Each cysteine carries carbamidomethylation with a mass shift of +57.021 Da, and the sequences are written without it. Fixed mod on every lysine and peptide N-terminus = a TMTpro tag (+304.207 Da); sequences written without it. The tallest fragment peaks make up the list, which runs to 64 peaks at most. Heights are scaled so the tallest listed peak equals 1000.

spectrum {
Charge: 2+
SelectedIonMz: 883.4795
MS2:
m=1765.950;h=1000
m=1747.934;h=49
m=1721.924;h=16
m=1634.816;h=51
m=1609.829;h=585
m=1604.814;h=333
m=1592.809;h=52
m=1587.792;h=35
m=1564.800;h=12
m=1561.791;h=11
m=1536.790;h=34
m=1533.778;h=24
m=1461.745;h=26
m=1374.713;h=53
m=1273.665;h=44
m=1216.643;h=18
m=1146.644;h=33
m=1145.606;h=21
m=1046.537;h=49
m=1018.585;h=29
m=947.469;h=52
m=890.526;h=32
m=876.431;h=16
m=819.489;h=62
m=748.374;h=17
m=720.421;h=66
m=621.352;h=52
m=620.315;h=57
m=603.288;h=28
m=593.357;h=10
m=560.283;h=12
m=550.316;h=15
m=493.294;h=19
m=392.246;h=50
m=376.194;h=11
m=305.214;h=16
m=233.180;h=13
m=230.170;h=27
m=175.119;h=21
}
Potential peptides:
  STGAVVAQQPFGGSR | very high
Mods: only the fixed ones; Elemental formula: C70[13C]7H125N21[15N]2O24; Theoretical neutral mass: 1764.9443 Da; Precursor mass error: +0.1 ppm; Matched intensity: 58%; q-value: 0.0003; Source protein: Multifunctional fusion protein (ALDH4A1, A0A9F3QT64); Location: 548-562
What each peak is:
1765.950: prec
720.421: b5
819.489: b6
620.315: y6
1374.713: y14
621.352: b4
947.469: y9
392.246: b1
1046.537: y10
1273.665: y13
1146.644: b9
890.526: b7
1018.585: b8
603.288: y6-NH3
1145.606: y11
175.119: y1
493.294: b2
1216.643: y12
748.374: y7
305.214: intact tag
876.431: y8
550.316: b3
376.194: y4
593.357: a4

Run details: The sample material stems from Python bivittatus. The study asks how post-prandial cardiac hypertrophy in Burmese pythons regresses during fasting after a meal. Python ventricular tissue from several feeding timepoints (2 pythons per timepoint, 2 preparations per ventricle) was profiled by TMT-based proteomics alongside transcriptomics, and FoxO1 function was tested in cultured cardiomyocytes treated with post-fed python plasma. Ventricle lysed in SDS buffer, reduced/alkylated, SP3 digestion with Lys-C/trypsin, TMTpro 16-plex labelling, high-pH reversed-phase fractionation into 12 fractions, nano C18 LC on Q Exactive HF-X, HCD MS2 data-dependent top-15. Digestion was done with trypsin. Instrument of acquisition: Q Exactive HF-X. Peaks come from MaxQuant's processed lists, in which most multiply charged fragments are given as 1+.